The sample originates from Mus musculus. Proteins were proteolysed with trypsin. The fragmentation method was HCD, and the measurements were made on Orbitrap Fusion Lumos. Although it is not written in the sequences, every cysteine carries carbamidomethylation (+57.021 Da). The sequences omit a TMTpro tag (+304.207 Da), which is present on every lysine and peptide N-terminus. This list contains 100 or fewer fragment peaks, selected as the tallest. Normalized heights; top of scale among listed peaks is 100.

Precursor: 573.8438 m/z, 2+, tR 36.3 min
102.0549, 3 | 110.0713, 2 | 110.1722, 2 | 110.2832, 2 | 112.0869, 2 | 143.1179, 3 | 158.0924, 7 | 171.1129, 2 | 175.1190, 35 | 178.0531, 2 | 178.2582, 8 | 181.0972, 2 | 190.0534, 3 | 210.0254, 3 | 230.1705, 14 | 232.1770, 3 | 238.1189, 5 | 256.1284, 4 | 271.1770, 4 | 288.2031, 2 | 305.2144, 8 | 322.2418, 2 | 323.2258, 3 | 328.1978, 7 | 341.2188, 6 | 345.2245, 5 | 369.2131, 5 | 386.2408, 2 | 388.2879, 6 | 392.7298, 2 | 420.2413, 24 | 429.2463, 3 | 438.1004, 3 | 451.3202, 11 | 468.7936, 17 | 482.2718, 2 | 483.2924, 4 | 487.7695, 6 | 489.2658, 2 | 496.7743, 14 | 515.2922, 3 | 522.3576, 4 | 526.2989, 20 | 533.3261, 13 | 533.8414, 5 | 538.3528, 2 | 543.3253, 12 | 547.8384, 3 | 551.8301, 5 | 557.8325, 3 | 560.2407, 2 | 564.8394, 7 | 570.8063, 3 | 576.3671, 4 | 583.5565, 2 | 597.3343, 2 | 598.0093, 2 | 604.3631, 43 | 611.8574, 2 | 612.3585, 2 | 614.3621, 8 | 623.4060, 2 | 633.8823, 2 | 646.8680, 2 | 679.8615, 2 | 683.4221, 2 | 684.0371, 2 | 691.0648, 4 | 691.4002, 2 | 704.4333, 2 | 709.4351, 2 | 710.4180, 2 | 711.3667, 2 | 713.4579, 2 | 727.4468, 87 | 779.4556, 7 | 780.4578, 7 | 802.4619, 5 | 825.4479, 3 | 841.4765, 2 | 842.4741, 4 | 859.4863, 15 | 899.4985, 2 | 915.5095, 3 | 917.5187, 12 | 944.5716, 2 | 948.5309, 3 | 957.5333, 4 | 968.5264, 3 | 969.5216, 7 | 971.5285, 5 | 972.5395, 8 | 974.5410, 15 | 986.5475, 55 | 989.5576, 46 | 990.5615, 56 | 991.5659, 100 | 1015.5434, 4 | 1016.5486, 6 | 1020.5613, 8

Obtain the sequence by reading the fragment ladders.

Neutral precursor mass: 1145.673 Da, from m/z 573.8438 at charge 2+.

y series, C-terminal residue first, counted from water plus a proton (19.018):
y1 175.1190: +156.1012 = R
y2 288.2031: +113.0841 = L/I
y3 345.2245: +57.0214 = G
y5 543.3253: +198.1008 = possibly P + T (order not shown)
y6 614.3621: +71.0368 = A
y7 727.4468: +113.0847 = L/I
Difference between MH+ and the last y ion: 419.23 = D with the terminal +304.21

From a start of one proton (1.007), the b ions read from the N-terminal end:
b1 420.2413: +419.2340 = D with the terminal +304.21
b2 533.3261: +113.0848 = L/I
b3 604.3631: +71.0370 = A
b5 802.4619: +198.0988 = possibly P + T (order not shown)
b6 859.4863: +57.0244 = G
Last b ion to whole peptide (MH+, less water): 269.18 = possibly L/I + R (order not shown)

That gives DLA[gap 198.0988]GLR; these steps do not settle the rest. Any L could be I.

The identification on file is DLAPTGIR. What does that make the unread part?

The gap of 198.0988 is PT, calculated 198.100.
Whole peptide: calculated 1145.673 Da, measured 1145.673.

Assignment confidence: high, 99%
Peaks accounted for: [(727.4468, "y7"), (604.3631, "b3"), (175.1190, "y1"), (420.2413, "b1"), (526.2989, "y5-17"), (859.4863, "b6"), (533.3261, "b2"), (543.3253, "y5"), (614.3621, "y6"), (305.2144, "whole tag"), (328.1978, "y3-17"), (158.0924, "y1-17"), (564.8394, "p-18^2"), (802.4619, "b5"), (369.2131, "internal PTGI"), (345.2245, "y3"), (238.1189, "internal PTG-18"), (256.1284, "internal PTG"), (271.1770, "y2-17"), (576.3671, "a3"), (429.2463, "y4-17"), (112.0869, "immonium R-17"), (709.4351, "y7-18"), (841.4765, "b6-18"), (710.4180, "y7-17"), (288.2031, "y2"), (597.3343, "y6-17")]